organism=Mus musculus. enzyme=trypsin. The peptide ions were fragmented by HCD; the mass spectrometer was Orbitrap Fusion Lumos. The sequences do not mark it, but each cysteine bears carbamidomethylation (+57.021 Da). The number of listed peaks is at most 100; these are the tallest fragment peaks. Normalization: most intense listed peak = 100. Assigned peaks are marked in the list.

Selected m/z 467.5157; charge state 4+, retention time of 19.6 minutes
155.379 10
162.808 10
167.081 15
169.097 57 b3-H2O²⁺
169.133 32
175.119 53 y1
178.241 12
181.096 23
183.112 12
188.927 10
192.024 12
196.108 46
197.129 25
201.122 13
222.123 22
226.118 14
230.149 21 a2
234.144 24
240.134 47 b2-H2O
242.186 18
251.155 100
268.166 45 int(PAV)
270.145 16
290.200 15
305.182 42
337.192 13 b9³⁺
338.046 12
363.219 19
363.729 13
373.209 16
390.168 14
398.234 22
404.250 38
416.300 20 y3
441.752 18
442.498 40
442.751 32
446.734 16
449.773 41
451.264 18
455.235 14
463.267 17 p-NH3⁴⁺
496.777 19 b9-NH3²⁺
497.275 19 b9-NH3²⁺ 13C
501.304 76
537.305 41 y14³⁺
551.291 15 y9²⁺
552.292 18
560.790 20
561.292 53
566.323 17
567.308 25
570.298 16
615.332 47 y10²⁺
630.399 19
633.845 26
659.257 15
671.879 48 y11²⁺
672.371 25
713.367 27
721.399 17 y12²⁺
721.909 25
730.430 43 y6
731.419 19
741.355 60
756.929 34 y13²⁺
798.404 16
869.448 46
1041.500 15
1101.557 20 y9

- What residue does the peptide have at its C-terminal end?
  Arginine, R.

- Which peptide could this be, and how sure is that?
  EKPAVLKDQQGQELKR, 99%